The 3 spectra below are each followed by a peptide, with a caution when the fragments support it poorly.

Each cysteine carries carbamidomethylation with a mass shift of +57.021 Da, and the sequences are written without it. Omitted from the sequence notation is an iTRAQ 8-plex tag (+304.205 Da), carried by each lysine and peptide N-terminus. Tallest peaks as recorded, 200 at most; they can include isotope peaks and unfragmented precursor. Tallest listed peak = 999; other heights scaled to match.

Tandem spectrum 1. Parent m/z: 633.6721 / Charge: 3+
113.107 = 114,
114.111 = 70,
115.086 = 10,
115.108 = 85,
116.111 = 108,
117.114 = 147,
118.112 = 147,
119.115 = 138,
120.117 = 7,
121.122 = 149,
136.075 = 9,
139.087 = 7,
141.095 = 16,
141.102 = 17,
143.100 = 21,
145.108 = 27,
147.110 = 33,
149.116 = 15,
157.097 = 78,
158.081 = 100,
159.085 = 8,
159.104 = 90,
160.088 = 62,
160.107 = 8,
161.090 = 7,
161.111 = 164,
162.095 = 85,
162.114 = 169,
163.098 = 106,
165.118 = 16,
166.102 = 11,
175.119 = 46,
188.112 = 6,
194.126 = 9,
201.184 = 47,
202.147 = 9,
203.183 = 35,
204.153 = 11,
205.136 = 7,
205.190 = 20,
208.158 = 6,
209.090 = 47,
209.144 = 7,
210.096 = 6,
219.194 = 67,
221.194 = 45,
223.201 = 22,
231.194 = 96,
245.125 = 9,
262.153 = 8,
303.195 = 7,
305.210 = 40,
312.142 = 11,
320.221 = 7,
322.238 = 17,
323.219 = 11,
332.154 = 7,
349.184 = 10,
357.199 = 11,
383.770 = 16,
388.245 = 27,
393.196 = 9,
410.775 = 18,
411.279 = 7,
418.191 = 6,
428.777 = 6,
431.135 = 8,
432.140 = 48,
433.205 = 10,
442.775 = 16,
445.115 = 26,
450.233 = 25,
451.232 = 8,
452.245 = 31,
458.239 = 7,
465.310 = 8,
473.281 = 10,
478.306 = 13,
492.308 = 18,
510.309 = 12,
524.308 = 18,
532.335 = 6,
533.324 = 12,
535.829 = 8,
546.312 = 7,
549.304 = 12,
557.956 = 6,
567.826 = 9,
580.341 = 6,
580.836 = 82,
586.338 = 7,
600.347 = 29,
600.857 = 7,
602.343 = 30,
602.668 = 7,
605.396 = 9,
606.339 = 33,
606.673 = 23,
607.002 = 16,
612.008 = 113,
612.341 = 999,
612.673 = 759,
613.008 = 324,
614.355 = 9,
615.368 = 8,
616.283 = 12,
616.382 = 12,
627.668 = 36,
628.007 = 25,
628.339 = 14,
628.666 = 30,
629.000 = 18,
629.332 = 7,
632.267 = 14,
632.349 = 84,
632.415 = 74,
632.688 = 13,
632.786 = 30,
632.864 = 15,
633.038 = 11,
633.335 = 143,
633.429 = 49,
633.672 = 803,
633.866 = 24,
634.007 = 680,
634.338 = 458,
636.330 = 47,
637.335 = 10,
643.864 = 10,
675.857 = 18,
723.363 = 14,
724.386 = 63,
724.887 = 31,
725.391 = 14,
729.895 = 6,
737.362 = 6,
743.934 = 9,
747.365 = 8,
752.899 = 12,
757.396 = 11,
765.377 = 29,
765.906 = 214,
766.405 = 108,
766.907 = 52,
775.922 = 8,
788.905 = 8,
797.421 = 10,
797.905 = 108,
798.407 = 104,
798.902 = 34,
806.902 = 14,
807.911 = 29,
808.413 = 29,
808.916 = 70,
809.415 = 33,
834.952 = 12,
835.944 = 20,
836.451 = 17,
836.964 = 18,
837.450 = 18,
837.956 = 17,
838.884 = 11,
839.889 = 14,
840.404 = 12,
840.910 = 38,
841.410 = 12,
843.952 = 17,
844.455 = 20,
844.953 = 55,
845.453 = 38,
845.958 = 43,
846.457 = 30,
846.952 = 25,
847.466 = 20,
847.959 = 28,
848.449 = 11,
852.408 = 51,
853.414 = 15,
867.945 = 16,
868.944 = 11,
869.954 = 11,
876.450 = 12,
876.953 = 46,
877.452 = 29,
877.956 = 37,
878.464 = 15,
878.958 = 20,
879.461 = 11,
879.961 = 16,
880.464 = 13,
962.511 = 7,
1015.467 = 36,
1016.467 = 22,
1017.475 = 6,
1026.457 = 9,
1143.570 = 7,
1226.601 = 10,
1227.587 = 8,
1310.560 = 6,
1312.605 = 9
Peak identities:
113.107,reporter ion
114.111,reporter ion
115.108,reporter ion
116.111,reporter ion
117.114,reporter ion
118.112,reporter ion
119.115,reporter ion
120.117,reporter ion
121.122,reporter ion
136.075,imm(Y)
175.119,y1
245.125,y2-17
262.153,y2
305.210,cleaved tag
332.154,y3-17
349.184,y3
418.191,y8-17^2+
433.205,y4-17
442.775,b2^2+
450.233,y4
451.232,y4 iso1
452.245,b1
524.308,b3^2+
549.304,y5
567.826,b4^2+
612.341,p-64^3+
612.673,p-64^3+ iso1
613.008,p-64^3+ iso2
627.668,p-18^3+
628.007,p-18^3+ iso1
628.339,p-18^3+ iso2
633.672,p^3+
634.007,p^3+ iso1
634.338,p^3+ iso2
636.330,y6
637.335,y6 iso1
675.857,b6^2+
724.386,y10^2+
724.887,y10^2+ iso1
725.391,y10^2+ iso2
747.365,y7-18
765.377,y7
775.922,b8^2+
852.408,y8
853.414,y8 iso1
1015.467,y9
1016.467,y9 iso1
1017.475,y9 iso2
Proposed sequence: M(ox)KYSQ(deam)SVTSSR [90%]
Molecular formula: C66[13C]14H135N21[15N]2O27S
Intensity explained: 56%
Bond coverage: 10 of 10
Species: Phaeodactylum tricornutum
Measured neutral mass: 1897.994 Da

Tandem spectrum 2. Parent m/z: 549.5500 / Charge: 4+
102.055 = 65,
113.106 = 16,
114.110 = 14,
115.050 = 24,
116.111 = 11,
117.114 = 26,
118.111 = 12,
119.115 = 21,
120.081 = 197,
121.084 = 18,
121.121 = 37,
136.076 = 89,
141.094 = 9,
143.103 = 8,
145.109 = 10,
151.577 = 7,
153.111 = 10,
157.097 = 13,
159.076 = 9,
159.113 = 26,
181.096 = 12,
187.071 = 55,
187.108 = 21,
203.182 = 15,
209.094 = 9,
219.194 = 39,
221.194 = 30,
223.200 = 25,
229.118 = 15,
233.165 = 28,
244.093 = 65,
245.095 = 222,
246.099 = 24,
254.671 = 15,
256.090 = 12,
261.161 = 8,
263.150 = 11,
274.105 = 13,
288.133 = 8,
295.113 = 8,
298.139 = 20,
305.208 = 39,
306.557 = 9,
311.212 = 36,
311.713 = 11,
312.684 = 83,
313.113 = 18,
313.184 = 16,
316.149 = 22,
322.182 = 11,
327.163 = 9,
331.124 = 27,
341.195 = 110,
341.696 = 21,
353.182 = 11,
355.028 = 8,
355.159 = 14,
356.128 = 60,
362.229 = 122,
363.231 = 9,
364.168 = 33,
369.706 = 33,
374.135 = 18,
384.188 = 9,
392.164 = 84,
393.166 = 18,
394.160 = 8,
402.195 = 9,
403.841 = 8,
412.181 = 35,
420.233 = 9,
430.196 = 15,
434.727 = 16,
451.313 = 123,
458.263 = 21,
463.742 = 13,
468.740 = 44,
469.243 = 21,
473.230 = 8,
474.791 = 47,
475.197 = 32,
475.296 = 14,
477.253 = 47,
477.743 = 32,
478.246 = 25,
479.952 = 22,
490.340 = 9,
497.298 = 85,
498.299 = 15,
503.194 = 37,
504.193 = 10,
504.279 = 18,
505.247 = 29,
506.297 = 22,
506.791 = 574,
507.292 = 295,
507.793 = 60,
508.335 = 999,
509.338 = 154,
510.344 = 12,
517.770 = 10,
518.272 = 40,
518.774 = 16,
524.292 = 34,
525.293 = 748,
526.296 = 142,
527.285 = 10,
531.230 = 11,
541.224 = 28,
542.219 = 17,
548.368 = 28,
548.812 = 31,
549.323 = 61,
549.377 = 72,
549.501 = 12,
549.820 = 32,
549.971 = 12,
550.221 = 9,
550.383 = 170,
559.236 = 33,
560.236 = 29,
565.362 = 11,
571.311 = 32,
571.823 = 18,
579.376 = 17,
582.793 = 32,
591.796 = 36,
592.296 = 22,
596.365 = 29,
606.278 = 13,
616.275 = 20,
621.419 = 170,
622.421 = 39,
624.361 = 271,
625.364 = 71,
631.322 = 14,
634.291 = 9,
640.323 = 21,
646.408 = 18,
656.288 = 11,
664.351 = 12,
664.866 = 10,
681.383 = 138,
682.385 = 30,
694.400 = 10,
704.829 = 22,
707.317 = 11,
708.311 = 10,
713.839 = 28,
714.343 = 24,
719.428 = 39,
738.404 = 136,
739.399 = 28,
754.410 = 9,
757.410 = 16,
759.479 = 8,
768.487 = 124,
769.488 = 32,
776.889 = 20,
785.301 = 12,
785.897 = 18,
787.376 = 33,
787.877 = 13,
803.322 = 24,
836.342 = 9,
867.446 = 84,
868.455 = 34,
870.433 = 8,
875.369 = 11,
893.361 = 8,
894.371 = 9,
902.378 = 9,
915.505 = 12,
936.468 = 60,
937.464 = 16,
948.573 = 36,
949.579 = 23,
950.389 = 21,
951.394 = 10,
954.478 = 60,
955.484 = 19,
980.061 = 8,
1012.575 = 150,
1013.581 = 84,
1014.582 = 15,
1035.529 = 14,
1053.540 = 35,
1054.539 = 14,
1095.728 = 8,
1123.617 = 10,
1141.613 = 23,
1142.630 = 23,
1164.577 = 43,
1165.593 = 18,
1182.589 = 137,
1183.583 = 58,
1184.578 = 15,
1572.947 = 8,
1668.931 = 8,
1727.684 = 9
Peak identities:
102.055,imm(E)
113.106,reporter ion
114.110,reporter ion
115.050,int GG
116.111,reporter ion
117.114,reporter ion
118.111,reporter ion
119.115,reporter ion
121.121,reporter ion
136.076,imm(Y)
157.097,int VG
159.076,int GE-28
159.113,int SV-28
187.071,int GE
187.108,int SV
229.118,int VE
244.093,int GGE
245.095,int PM(ox)
246.099,int PM(ox) iso1
254.671,y2^2+
298.139,int ESV-18
305.208,cleaved tag
311.212,y3^2+
311.713,y3^2+ iso1
316.149,int ESV
331.124,int GGES
362.229,b1
363.231,b1 iso1
374.135,int EPM(ox)
392.164,int PM(ox)F
393.166,int PM(ox)F iso1
451.313,y1
458.263,y5^2+
474.791,y6-64^2+
475.296,y6-64^2+ iso1
497.298,a2
498.299,a2 iso1
505.247,int PM(ox)FI
506.791,y6^2+
507.292,y6^2+ iso1
507.793,y6^2+ iso2
508.335,y2
509.338,y2 iso1
510.344,y2 iso2
525.293,b2
526.296,b2 iso1
571.311,y7^2+
596.365,a3
621.419,y3
622.421,y3 iso1
624.361,b3
625.364,b3 iso1
664.351,y9^2+
681.383,b4
682.385,b4 iso1
738.404,b5
768.487,y4
769.488,y4 iso1
776.889,y12-18^2+
785.897,y12^2+
867.446,b6
868.455,b6 iso1
936.468,b7-18
937.464,b7-18 iso1
948.573,y6-64
949.579,y6-64 iso1
954.478,b7
955.484,b7 iso1
1012.575,y6
1013.581,y6 iso1
1014.582,y6 iso2
1035.529,b8-18
1053.540,b8
1054.539,b8 iso1
1123.617,y7-18
1141.613,y7
1164.577,b9-18
1182.589,b9
1183.583,b9 iso1
1184.578,b9 iso2
Proposed sequence: GYVGGESVEPM(ox)FIGK as its M+1 isotope [99%]
Molecular formula: C85[13C]14H156N22[15N]2O29S
Intensity explained: 71%
Bond coverage: 14 of 14
Species: Phaeodactylum tricornutum
Measured neutral mass: 2194.171 Da (M+1 peak)

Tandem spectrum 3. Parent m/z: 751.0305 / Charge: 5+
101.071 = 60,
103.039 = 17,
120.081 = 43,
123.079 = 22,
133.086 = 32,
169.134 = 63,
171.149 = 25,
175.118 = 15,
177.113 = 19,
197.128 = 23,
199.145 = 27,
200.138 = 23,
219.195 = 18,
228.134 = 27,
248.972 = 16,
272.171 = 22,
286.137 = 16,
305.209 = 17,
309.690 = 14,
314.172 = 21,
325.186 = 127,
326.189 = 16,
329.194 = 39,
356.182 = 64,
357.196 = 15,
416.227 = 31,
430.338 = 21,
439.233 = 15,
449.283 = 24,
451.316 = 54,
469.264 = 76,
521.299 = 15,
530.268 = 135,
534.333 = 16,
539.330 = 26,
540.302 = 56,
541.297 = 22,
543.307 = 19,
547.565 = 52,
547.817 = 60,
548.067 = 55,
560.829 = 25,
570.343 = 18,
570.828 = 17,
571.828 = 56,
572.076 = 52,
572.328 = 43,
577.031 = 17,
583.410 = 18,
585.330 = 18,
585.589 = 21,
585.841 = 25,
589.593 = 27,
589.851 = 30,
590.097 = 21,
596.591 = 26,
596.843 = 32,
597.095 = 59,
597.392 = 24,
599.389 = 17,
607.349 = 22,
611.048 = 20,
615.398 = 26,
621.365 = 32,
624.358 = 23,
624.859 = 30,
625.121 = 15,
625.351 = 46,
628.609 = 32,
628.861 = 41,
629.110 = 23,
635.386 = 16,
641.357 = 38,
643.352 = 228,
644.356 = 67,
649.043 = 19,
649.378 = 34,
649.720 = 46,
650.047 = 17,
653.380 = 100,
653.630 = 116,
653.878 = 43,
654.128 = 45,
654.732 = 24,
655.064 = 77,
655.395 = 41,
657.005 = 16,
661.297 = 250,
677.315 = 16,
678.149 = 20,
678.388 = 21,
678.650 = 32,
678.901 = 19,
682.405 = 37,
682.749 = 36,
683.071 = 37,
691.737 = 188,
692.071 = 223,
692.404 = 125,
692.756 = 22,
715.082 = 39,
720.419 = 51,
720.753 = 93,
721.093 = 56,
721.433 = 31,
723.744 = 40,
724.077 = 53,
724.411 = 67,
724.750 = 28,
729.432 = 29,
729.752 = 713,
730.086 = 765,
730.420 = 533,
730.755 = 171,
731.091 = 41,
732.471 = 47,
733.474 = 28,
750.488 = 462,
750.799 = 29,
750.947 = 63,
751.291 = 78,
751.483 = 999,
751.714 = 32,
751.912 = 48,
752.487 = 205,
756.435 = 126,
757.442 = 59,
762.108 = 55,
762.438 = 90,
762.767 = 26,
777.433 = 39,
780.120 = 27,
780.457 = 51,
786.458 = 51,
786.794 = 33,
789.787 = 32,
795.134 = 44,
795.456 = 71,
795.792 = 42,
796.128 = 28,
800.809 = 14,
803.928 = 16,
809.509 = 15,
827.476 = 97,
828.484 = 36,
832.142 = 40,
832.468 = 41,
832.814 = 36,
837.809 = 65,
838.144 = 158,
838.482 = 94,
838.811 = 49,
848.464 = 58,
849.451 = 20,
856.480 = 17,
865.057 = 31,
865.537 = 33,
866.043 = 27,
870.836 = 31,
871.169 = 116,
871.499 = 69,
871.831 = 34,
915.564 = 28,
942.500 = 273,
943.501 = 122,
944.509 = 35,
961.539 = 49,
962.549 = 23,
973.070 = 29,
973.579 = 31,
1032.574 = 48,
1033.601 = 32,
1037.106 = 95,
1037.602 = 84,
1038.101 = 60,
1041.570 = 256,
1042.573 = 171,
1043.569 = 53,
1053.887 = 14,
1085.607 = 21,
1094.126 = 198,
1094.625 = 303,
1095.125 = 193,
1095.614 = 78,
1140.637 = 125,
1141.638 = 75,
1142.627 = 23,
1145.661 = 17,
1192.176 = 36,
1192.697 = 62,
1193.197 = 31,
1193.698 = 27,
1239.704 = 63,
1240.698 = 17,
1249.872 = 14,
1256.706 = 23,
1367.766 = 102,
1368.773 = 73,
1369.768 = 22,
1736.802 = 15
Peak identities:
101.071,imm(Q)
169.134,int PV-28
171.149,int VV-28
175.118,y1
197.128,int PV
199.145,int VV
200.138,int VQ-28
228.134,int VQ
272.171,y2
314.172,int VVD
325.186,int PVQ
326.189,int PVQ iso1
329.194,y3
416.227,y4
439.233,int QNPV
449.283,b5^2+
530.268,y5
539.330,b11^3+
570.343,b7^2+
570.828,y11^2+
577.031,b12^3+
625.351,y6-18
643.352,y6
644.356,y6 iso1
649.043,b14^3+
649.378,b14^3+ iso1
691.737,b15^3+
692.071,b15^3+ iso1
692.404,b15^3+ iso2
729.752,b16^3+
730.086,b16^3+ iso1
730.420,b16^3+ iso2
730.755,b16^3+ iso3
756.435,y7
757.442,y7 iso1
762.108,b17^3+
762.438,b17^3+ iso1
762.767,b17^3+ iso2
795.134,b18^3+
827.476,y8
828.484,y8 iso1
837.809,b19^3+
838.144,b19^3+ iso1
838.482,b19^3+ iso2
838.811,b19^3+ iso3
870.836,b20^3+
871.169,y24^3+
871.499,y24^3+ iso1
871.831,y24^3+ iso2
915.564,b13^2+
942.500,y9
943.501,y9 iso1
944.509,y9 iso2
973.070,b14^2+
973.579,b14^2+ iso1
1037.106,b15^2+
1037.602,b15^2+ iso1
1038.101,b15^2+ iso2
1041.570,y10
1042.573,y10 iso1
1043.569,y10 iso2
1085.607,b16-17^2+
1094.126,b16^2+
1094.625,b16^2+ iso1
1095.125,b16^2+ iso2
1140.637,y11
1141.638,y11 iso1
1192.176,b18^2+
1239.704,y12
1240.698,y12 iso1
1367.766,y13
1368.773,y13 iso1
1369.768,y13 iso2
Proposed sequence: IIQHTLEIIHLLTDQNPVQVVVDAIINSGPR as its M+1 isotope [70%]; else IIQHTLEIIHLLTDQN(deam)PVQVVVDAIINSGPR [30%]
The 1 Da shift has two readings: isotope or deamidation.
Species: Phaeodactylum tricornutum
Measured neutral mass: 3750.116 Da (M+1 peak)

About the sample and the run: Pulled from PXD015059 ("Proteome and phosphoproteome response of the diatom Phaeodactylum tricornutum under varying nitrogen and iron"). This one is from Phaeodactylum tricornutum. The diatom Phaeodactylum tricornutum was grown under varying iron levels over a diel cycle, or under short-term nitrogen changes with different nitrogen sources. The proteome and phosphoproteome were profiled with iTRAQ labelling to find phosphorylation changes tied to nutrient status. Digest: trypsin. Instrument used: LTQ Orbitrap Velos.